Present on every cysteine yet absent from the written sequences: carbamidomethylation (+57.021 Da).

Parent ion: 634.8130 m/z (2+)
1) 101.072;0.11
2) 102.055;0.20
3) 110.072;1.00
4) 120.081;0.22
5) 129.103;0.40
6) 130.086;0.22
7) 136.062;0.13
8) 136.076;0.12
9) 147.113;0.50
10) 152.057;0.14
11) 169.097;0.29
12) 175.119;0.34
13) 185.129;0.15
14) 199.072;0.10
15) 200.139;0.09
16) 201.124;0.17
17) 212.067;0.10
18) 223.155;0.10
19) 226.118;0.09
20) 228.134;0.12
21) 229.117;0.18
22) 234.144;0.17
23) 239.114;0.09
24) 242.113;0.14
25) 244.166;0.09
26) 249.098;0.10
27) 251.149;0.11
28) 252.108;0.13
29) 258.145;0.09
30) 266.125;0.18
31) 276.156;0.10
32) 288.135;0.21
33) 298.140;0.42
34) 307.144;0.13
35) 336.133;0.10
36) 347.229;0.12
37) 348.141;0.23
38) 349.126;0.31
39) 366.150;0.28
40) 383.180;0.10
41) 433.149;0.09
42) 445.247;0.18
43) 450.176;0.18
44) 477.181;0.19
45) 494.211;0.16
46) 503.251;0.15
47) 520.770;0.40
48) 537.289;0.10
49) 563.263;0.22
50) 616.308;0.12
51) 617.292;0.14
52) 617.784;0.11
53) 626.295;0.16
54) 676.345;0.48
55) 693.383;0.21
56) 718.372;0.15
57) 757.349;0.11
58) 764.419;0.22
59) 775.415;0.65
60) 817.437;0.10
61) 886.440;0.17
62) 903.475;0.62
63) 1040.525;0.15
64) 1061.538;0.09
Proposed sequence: NNHQVLIN(+0.98)CR (confidence 0.98)
PTMs: deamidation on N8
Elemental formula: C51H85N19O17S
Precursor error: +1.8 ppm
Share of listed intensity explained: 53%
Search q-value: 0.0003
Protein's organism: Caenorhabditis elegans
Observed mass: 1267.611 Da
Stretches of unproven order: N8-C9
Assignments: 175.12 is y1, 450.18 is y3, 563.26 is y4, 676.35 is y5, 775.42 is y6, 903.48 is y7, 1040.53 is y8, 520.77 is y8 2+, 366.15 is b3, 494.21 is b4, 433.15 is y3-NH3, 886.44 is y7-NH3, 212.07 is b2-NH3, 348.14 is b3-H2O, 349.13 is b3-NH3, 477.18 is b4-NH3, 288.14 is b5-H2O 2+, 626.30 is p-NH3 2+, 200.14 is QV-CO internal, 201.12 is IN(+0.98)-CO internal, 228.13 is QV internal, 229.12 is IN(+0.98) internal, 252.11 is NH internal, 266.13 is HQ internal, 101.07 is imm Q, 110.07 is imm H

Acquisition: Species listed for the study: Caenorhabditis elegans and Homo sapiens. Digested with trypsin. Instrument: Q Exactive HF; fragmentation: HCD.